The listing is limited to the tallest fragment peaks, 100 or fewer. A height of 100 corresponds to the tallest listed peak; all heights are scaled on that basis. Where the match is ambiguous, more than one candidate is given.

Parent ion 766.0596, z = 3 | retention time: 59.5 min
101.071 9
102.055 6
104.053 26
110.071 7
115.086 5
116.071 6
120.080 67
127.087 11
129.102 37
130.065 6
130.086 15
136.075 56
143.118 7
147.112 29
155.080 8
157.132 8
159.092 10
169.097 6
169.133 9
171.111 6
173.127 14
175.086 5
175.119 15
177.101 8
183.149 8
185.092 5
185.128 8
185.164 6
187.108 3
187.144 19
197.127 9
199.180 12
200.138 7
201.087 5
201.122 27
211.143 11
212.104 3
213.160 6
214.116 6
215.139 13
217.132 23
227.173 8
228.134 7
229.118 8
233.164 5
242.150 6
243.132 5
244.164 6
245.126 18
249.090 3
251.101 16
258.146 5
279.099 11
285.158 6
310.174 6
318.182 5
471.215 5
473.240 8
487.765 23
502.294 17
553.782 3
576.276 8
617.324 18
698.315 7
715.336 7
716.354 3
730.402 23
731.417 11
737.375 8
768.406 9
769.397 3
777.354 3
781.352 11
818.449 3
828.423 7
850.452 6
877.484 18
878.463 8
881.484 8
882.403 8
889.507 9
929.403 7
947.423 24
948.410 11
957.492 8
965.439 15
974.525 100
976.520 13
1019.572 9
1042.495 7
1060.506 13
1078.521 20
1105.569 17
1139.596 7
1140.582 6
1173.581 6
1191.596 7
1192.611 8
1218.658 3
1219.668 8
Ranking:
1. VGYGAQGSGSTLIMPFLDNQLK [0.99]
PTMs: none
Calculated monoisotopic mass: 2295.1569 Da
Error: +0.0 ppm
Cleavages seen: 11 of 21
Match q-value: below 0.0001
Species: Arabidopsis thaliana
Neutral mass: 2295.157 Da
Stretches of unproven order: V1-Q6, G7-G9, S10-T11, N19-L21
Fragment assignments:
Q immonium: 101.071
M immonium: 104.053
F immonium: 120.080
a2: 129.102
y1-NH3: 130.086
Y immonium: 136.075
y1: 147.112
internal TL-CO: 187.144
internal TL-H2O: 197.127
internal LI-CO: 199.180
internal LD-CO: 201.122
internal TL: 215.139
internal PF-CO: 217.132
internal LI: 227.173
internal LD: 229.118
internal QL: 242.150
internal PF: 245.126
internal LDNQ: 471.215
internal PFLD: 473.240
y8++: 487.765
y4: 502.294
b6: 576.276
y5: 617.324
internal PFLDNQ: 715.336
y6: 730.402
b9: 777.354
y7: 877.484
b11-H2O: 947.423
b11-NH3: 948.410
y8-NH3: 957.492
b11: 965.439
y8: 974.525
b12-H2O: 1060.506
b12: 1078.521
y9: 1105.569
b13-H2O: 1173.581
b13: 1191.596
y10: 1218.658

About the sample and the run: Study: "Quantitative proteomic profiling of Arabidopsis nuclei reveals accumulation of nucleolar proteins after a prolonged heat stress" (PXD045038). Biological source: Arabidopsis thaliana. The sample: strain: Col-0; material: seedling nuclei; time: 15-day-old seedlings; medium: MS medium with 1% sucrose; extract: nuclear protein extract. Digested with trypsin. The experiment used Q Exactive Plus as its mass spectrometer.